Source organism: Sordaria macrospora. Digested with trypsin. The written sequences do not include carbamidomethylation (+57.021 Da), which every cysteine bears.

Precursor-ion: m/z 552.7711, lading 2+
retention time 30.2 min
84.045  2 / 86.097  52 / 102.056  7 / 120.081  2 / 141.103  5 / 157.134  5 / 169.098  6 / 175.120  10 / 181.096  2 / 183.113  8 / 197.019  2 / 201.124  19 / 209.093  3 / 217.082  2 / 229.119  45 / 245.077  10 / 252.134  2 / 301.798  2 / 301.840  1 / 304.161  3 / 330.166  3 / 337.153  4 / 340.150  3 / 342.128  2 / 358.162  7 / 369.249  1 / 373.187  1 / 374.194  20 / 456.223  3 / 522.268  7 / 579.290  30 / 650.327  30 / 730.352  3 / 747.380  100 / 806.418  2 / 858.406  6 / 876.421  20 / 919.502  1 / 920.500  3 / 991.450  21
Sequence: IDEPAGFAER, 0.99
Modified residues: none | Calculated monoisotopic mass: 1103.5247 Da | Share of listed intensity explained: 90% | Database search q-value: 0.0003 | Species: Sordaria macrospora | Measured neutral mass: 1103.528 Da | Order taken from the database: F7-A8
Assignments:
84.045  2 [E-H2O immonium] / 86.097  52 [L/I immonium] / 102.056  7 [E immonium] / 120.081  2 [F immonium] / 141.103  5 [internal PA-CO] / 157.134  5 [none] / 169.098  6 [internal PA] / 175.120  10 [y1] / 181.096  2 [none] / 183.113  8 [none] / 197.019  2 [none] / 201.124  19 [a2] / 209.093  3 [none] / 217.082  2 [internal DE-CO] / 229.119  45 [b2] / 245.077  10 [internal DE] / 252.134  2 [none] / 301.798  2 [none] / 301.840  1 [none] / 304.161  3 [y2] / 330.166  3 [a3] / 337.153  4 [none] / 340.150  3 [b3-H2O] / 342.128  2 [internal DEP] / 358.162  7 [b3] / 369.249  1 [none] / 373.187  1 [internal PAGF] / 374.194  20 [y7^2+] / 456.223  3 [none] / 522.268  7 [y4] / 579.290  30 [y5] / 650.327  30 [y6] / 730.352  3 [none] / 747.380  100 [y7] / 806.418  2 [none] / 858.406  6 [y8-H2O] / 876.421  20 [y8] / 919.502  1 [none] / 920.500  3 [none] / 991.450  21 [y9]